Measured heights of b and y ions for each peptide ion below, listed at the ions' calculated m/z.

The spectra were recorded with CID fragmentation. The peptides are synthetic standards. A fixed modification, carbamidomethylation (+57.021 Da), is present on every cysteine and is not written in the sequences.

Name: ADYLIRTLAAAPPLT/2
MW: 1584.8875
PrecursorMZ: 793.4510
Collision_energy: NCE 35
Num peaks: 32
233.150 1 y2
330.202 33 y3
350.135 2 b3
417.229 1 b7++
427.255 806 y4
463.219 4 b4
498.292 196 y5
544.809 2 b10++
562.345 1 y11++
569.329 41 y6
576.303 5 b5
580.327 5 b11++
618.887 1 y12++
628.854 15 b12++
640.366 55 y7
677.380 17 b13++
732.404 15 b6
733.922 133 b14++
753.451 9 y8
833.452 7 b7
854.498 12 y9
946.536 99 b8
1010.599 16 y10
1017.573 115 b9
1088.610 371 b10
1123.683 6 y11
1159.647 999 b11
1236.767 1 y12
1256.700 5 b12
1353.753 1 b13
1399.831 1 y13
1466.837 1 b14

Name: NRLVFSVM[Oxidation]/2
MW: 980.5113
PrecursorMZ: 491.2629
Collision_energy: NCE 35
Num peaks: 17
166.053 543 y1
242.156 20 b4++
265.122 140 y2
271.151 55 b2
352.154 156 y3
359.206 38 b6++
384.235 58 b3
408.740 156 b7++
434.241 395 y7++
483.304 999 b4
499.222 286 y4
598.291 69 y5
630.372 208 b5
711.375 51 y6
717.404 99 b6
816.473 985 b7
867.476 62 y7

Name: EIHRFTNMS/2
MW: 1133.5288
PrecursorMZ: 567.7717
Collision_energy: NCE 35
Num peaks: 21
237.090 76 y2
243.134 23 b2
342.185 4 b5++
351.133 50 y3
378.179 2 y6++
380.193 119 b3
392.709 19 b6++
446.708 661 y7++
449.730 406 b7++
452.181 46 y4
503.250 126 y8++
515.250 999 b8++
536.294 179 b4
599.249 54 y5
683.362 68 b5
755.350 230 y6
784.410 134 b6
892.409 153 y7
898.453 134 b7
1005.493 7 y8
1029.493 12 b8

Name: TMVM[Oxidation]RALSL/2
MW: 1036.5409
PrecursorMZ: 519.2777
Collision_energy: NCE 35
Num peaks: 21
219.134 494 y2
233.095 178 b2
280.182 1 y5++
318.154 10 b5++
332.164 104 b3
332.218 104 y3
353.672 27 b6++
353.699 27 y6++
403.234 273 y7++
403.255 273 y4
410.214 120 b7++
453.730 689 b8++
468.754 45 y8++
479.199 60 b4
559.356 66 y5
635.300 42 b5
706.337 293 b6
706.392 293 y6
805.460 491 y7
819.422 999 b7
906.454 99 b8

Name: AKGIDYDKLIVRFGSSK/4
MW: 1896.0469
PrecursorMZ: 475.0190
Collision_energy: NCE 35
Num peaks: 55
147.113 5 y1
200.139 25 b2
234.145 3 y2
243.140 3 b5++
257.161 6 b3
260.817 1 y7+++
263.137 1 y5++
297.824 1 b8+++
321.177 1 y3
324.671 1 b6++
335.519 1 b9+++
336.206 4 y9+++
341.188 3 y6++
370.245 4 b4
373.213 23 b10+++
378.198 3 y4
378.905 50 y10+++
382.185 4 b7++
390.722 31 y7++
406.236 2 b11+++
417.247 14 y11+++
446.232 15 b8++
447.264 73 y8++
485.272 42 b5
502.774 5 b9++
503.806 81 y9++
507.293 1 b13+++
509.944 44 y13+++
525.267 12 y5
526.300 5 b14+++
547.638 24 y14+++
555.310 25 b15+++
559.316 12 b10++
566.646 999 y15+++
567.853 107 y10++
584.321 15 b16+++
608.850 2 b11++
609.344 70 y16+++
625.367 52 y11++
648.335 6 b6
681.368 2 y6
686.901 1 b12++
706.898 25 y12++
760.435 1 b13++
763.362 21 b7
764.412 68 y13++
780.436 5 y7
820.954 2 y14++
832.462 3 b15++
849.465 4 y15++
875.978 1 b16++
891.457 6 b8
893.520 3 y8
1004.541 1 b9
1006.604 3 y9

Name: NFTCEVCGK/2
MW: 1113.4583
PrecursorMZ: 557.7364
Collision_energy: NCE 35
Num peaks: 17
204.134 43 y2
262.119 307 b2
363.166 78 b3
364.165 168 y3
376.657 12 y6++
427.181 65 y7++
463.233 69 y4
500.715 125 y8++
523.197 15 b4
592.276 82 y5
652.240 35 b5
751.308 73 b6
752.307 332 y6
853.354 999 y7
911.339 65 b7
968.360 13 b8
1000.423 5 y8